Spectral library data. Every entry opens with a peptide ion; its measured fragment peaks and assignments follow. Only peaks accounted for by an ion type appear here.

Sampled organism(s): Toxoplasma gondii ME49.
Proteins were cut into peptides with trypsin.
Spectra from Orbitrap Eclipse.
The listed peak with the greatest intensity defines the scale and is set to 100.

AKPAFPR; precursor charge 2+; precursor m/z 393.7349
(84.080, 9) (Imm-K-NH3)
(120.081, 2) (Imm-F)
(141.102, 7) (int(PA-CO))
(169.097, 10) (int(PA))
(175.119, 7) (y1+)
(183.113, 4) (b2-NH3+)
(200.139, 6) (b2+)
(255.145, 12) (y2-NH3+)
(272.172, 6) (y2+)
(294.169, 23) (y5++)
(316.166, 3) (int(PAF))
(402.213, 4) (y3-NH3+)
(419.240, 11) (y3+)
(490.278, 23) (y4+)
(570.303, 3) (y5-NH3+)
(587.331, 100) (y5+)
P(correct): 99%

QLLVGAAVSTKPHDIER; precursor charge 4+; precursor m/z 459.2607
(129.065, 6) (int(GA))
(143.117, 13) (int(AV-CO))
(171.112, 5) (int(AV))
(175.118, 8) (y1+)
(200.102, 10) (int(GAA))
(214.154, 8) (a2+)
(224.138, 7) (b2-H2O+)
(230.150, 8) (int(TK))
(242.149, 6) (b2+)
(299.171, 6) (int(VGAA))
(335.170, 5) (y5++)
(337.223, 6) (b3-H2O+)
(355.233, 5) (b3+)
(383.696, 16) (y6++)
(417.245, 9) (y3+)
(447.744, 10) (y7++)
(493.312, 10) (b5-H2O+)
(498.267, 5) (y8++)
(532.272, 8) (y4+)
(541.784, 48) (y9++)
(564.349, 13) (b6-H2O+)
(591.317, 20) (y10++)
(618.321, 14) (y11-NH3++)
(626.838, 11) (y11++)
(635.389, 11) (b7-H2O+)
(662.350, 4) (y12++)
(669.331, 10) (y5+)
(690.865, 16) (y13++)
(766.384, 100) (y6+)
(894.476, 6) (y7+)
(995.518, 5) (y8+)
(1082.555, 8) (y9+)
P(correct): 99%

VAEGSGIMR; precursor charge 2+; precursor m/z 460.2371
(84.044, 3) (Imm-E-H2O)
(86.096, 19) (Imm-L/I)
(102.055, 7) (Imm-E)
(143.118, 64) (a2+)
(158.092, 4) (y1-NH3+)
(171.113, 45) (b2+)
(173.092, 9) (int(AE-CO))
(175.119, 22) (y1+)
(187.072, 3) (int(EG))
(201.087, 7) (int(AE))
(289.134, 7) (y2-NH3+)
(306.160, 15) (y2+)
(419.244, 4) (y3+)
(476.266, 13) (y4+)
(563.299, 12) (y5+)
(602.308, 3) (y6-H2O+)
(620.320, 76) (y6+)
(731.353, 18) (y7-H2O+)
(749.364, 100) (y7+)
(802.383, 3) (y8-H2O+)
(820.401, 79) (y8+)
P(correct): 99%

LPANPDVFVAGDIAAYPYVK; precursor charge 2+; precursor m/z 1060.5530
(136.075, 10) (Imm-Y)
(169.097, 11) (int(PA))
(183.148, 11) (a2+)
(211.144, 12) (b2+)
(213.087, 8) (int(PD))
(233.128, 13) (int(YP-CO))
(246.181, 16) (y2+)
(261.123, 31) (int(YP))
(282.181, 8) (b3+)
(283.140, 38) (int(PAN))
(312.156, 17) (int(PDV))
(360.192, 13) (int(PYV))
(368.228, 9) (a4+)
(379.197, 9) (b4-NH3+)
(396.224, 29) (b4+)
(459.225, 9) (int(PDVF))
(495.225, 8) (int(AYPY))
(506.298, 100) (y4+)
(558.290, 8) (int(PDVFV))
(591.275, 12) (b6-NH3+)
(594.289, 14) (int(PANPDV))
(608.305, 12) (b6+)
(669.361, 26) (y5+)
(690.344, 8) (b7-NH3+)
(740.399, 14) (y6+)
(811.436, 15) (y7+)
(854.440, 9) (b8+)
(924.517, 16) (y8+)
(953.508, 13) (b9+)
(1096.567, 31) (y10+)
(1167.606, 36) (y11+)
(1196.596, 25) (b12+)
(1266.676, 24) (y12+)
(1413.743, 39) (y13+)
(1512.808, 10) (y14+)
(1724.890, 37) (y16+)
P(correct): 99%